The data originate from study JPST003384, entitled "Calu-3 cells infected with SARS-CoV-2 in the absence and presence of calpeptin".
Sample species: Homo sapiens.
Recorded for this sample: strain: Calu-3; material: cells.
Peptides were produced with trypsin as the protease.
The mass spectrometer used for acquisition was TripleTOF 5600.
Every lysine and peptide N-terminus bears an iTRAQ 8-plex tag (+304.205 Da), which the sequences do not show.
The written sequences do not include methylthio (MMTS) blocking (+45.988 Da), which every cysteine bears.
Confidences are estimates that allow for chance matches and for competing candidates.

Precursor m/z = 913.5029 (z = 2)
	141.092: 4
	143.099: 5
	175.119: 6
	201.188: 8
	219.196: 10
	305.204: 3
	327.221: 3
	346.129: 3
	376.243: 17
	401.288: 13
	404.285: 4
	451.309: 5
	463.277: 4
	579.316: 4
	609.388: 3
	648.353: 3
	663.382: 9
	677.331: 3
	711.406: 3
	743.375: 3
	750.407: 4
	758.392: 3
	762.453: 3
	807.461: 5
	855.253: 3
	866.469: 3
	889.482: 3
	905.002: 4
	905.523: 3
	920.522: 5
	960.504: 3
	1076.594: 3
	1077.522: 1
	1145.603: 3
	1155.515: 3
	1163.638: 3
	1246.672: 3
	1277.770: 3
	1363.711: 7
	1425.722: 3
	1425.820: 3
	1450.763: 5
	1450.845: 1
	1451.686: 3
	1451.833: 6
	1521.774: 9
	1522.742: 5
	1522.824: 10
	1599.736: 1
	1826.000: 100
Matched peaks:
- 175.119: y1 +R
- 401.288: y3 +LL
- 663.382: y5 +FD
- 1076.594: y9
- 1363.711: y12 +SSL
- 1450.763: y13 +S
- 376.243: b1 +A
- 463.277: b2 +S
- 807.461: b6
- 920.522: b7 +L
- 1163.638: b9 +QD
- 1425.722: b11 +FD
- 1145.603: b9-H2O
- 1521.774: b12-NH3
- 905.002: prec-NH3^2
- 1826.000: prec
Call: ASSSLGLQDFDLLR
Estimated confidence: 0.99
Modified residues: only the fixed ones; Intensity explained: 61%; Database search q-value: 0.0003; From protein: Protein kinase C iota type (PRKCI, P41743); Residues: 245-258; Neutral mass: 1824.991 Da; Order taken from the database: S3-L5, Q8-D9, F10-D11